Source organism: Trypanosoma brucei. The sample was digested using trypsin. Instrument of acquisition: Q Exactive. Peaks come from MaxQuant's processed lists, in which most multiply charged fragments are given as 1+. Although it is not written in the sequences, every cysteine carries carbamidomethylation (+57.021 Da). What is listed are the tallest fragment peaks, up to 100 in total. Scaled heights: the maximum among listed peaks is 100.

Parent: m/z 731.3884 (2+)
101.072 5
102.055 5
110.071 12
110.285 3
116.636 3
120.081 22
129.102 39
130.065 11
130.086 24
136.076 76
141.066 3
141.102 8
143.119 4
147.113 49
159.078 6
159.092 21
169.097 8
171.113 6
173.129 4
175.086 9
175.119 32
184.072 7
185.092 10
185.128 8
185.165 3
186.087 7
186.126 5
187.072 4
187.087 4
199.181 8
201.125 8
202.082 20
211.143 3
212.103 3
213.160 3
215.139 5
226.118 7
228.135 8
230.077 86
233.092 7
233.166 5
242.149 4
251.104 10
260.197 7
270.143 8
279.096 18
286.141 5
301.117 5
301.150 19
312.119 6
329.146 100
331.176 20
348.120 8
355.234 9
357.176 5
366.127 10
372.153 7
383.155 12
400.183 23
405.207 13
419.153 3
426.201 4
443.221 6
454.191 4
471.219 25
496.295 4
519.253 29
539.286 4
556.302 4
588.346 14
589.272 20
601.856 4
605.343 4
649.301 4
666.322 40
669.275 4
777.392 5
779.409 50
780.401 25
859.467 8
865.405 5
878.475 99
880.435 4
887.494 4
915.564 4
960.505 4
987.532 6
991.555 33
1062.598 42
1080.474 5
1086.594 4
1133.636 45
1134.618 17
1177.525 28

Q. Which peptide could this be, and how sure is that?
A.
#1 NDVAAIVLFNSGNK (prob. 0.99)

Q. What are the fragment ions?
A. b3 329.146 | y8 878.475 | b2 230.077 | y7 779.409 | y1 147.113 | y11 1133.636 | y10 1062.598 | y6 666.322 | y1-H2O 129.102 | y9 991.555 | y5 519.253 | b5 471.219 | y1-NH3 130.086 | b4 400.183 | imm(F) 120.081 | a2 202.082 | a3 301.150 | y4 405.207 | b4-NH3 383.155 | int. VAAI 355.234 | int. AI 185.128 | b3-NH3 312.119 | int. VA 171.113 | int. DVAA 357.176 | int. DVA 286.141 | y6-NH3 649.301 | b5-NH3 454.191 | int. VAA 242.149 | int. VA-CO 143.119 | int. IV 213.160 | int. IV-CO 185.165

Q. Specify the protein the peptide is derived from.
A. Amino acid transporter, putative (Tb04.3M17.60, Q584L8), residues 227 to 240; it is shared, with other genes numbering 1.

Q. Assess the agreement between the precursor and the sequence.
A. The calculated m/z comes out at 731.3884, for an error of -0.1 ppm.